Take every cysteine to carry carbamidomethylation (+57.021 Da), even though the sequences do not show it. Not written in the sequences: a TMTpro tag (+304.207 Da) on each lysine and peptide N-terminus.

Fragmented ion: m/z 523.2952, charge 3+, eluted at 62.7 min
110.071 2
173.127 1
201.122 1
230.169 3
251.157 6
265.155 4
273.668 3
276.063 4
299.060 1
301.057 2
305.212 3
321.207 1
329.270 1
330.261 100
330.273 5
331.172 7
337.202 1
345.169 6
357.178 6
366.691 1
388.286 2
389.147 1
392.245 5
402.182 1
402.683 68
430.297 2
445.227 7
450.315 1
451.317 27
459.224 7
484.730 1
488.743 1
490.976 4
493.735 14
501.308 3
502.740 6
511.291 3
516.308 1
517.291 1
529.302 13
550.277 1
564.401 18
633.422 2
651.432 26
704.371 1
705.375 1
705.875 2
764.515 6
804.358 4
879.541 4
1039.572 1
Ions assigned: 451.32 is y1 +K; 564.40 is y2 +L; 651.43 is y3 +S; 764.52 is y4 +L; 879.54 is y5 +D; 1039.57 is y6 +C; 392.25 is b1 +S; 529.30 is b2 +H; 265.16 is b2^2; 345.17 is b3^2 +C; 804.36 is b4 +D; 402.68 is b4^2; 459.22 is b5^2 +L; 502.74 is b6^2 +S; 633.42 is y3-H2O; 511.29 is b2-H2O; 493.74 is b6-H2O^2; 550.28 is b7-H2O^2; 501.31 is a2; 517.29 is parent-H2O^3; 173.13 is internal-LS-CO; 201.12 is internal-LS; 276.06 is internal-CD; 389.15 is internal-CDL; 110.07 is imm. H; 305.21 is cleaved tag
Proposed peptide: SHCDLSLK (prob. 99%)
Modified residues: only the fixed ones; Elemental formula: C55[13C]14H116N14[15N]4O20S; Precursor error: -3.0 ppm; Share of listed intensity explained: 59%; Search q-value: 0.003; Precursor neutral mass: 1566.864 Da

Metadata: Phosphoproteomics runs (pSer/pThr/pTyr) of TMT-labelled multiplexed samples, acquired in several TMT batches, each fractionated before LC-MS. Digestion of the proteins employed trypsin. The experiment used HCD for fragmentation.